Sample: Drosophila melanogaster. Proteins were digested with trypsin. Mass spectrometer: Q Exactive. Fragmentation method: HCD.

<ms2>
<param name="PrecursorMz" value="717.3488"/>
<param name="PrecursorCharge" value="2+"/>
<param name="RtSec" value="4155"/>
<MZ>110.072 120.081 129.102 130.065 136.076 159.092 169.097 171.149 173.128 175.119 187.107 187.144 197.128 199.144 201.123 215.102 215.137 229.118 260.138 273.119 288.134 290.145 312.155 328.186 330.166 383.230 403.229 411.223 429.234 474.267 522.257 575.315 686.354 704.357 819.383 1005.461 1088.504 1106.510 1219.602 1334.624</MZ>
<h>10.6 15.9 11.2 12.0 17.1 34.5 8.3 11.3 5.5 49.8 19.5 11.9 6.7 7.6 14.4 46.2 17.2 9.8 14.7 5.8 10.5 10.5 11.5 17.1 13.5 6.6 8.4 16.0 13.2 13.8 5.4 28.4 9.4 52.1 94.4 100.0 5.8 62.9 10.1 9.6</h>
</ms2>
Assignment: VDLTWDETALDR - secure
Modified residues: none | Theoretical neutral mass: 1432.6834 Da | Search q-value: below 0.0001 | Protein's organism: Drosophila melanogaster
Assigned peaks:
| m/z | ion |
|---|---|
| 159.092 | immonium W |
| 175.119 | y1 |
| 187.107 | a2 |
| 187.144 | internal-LT-CO |
| 197.128 | internal-LT-H2O |
| 201.123 | internal-DL-CO |
| 215.102 | b2 |
| 215.137 | internal-LT |
| 229.118 | internal-DL |
| 260.138 | internal-TW-CO |
| 273.119 | y2-NH3 |
| 288.134 | internal-TW |
| 290.145 | y2 |
| 312.155 | internal-DLT-H2O |
| 328.186 | b3 |
| 330.166 | internal-DLT |
| 403.229 | y3 |
| 411.223 | b4-H2O |
| 429.234 | b4 |
| 474.267 | y4 |
| 575.315 | y5 |
| 704.357 | y6 |
| 819.383 | y7 |
| 1005.461 | y8 |
| 1088.504 | y9-H2O |
| 1106.510 | y9 |
| 1219.602 | y10 |
| 1334.624 | y11 |